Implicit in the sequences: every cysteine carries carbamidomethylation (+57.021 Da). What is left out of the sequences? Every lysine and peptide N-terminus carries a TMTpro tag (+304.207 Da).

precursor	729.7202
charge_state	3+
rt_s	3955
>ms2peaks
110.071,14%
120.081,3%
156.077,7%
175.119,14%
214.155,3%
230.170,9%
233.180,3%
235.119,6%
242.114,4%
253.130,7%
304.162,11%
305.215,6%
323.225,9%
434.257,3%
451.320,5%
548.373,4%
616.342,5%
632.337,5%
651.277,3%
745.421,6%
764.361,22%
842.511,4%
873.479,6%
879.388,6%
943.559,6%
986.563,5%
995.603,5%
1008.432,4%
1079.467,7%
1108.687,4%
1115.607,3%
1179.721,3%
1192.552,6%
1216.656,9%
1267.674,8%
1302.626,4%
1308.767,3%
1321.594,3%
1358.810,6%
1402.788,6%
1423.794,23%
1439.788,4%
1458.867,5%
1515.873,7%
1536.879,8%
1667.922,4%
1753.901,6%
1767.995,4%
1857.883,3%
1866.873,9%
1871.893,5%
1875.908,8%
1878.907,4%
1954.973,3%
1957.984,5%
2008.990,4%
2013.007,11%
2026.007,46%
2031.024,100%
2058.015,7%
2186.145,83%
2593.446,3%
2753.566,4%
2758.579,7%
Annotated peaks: {"y1 +R": 175.119, "y2 +E": 304.162, "y5 +MSE": 651.277, "y6 +I": 764.361, "y7 +D": 879.388, "y8 +E": 1008.432, "y9 +A": 1079.467, "y10 +L": 1192.552, "y11 +E": 1321.594, "y12 +K": 1753.901, "b1 +E": 434.257, "b3 +KE": 995.603, "b4 +L": 1108.687, "b5 +A": 1179.721, "b6 +E": 1308.767, "b7 +D": 1423.794, "b8 +I": 1536.879, "b9 +M": 1667.922, "tag ion": 305.215}
Potential peptides:
  EKELAEDIMSEER, probability 0.99
Modified residues: only the fixed ones
Elemental formula: C80[13C]14H157N19[15N]4O33S
Mass error: +0.1 ppm
Bond coverage: 11 of 12
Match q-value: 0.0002
Protein: Tetratricopeptide repeat protein 19, mitochondrial (Ttc19, D4A6D7)
Position in protein: 207-219
Precursor neutral mass: 2186.139 Da
Order not fixed by the main ion series: S10-E11

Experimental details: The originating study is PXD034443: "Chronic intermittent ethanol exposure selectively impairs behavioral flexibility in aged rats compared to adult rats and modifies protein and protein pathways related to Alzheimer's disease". The sample was obtained from Rattus norvegicus. Conditions of this sample: material: hippocampus; time: young adult (8 weeks old at start); tmt mix: ethanol gavage and water gavage rats; fraction: 12. Enzyme: trypsin. Run on Q Exactive HF.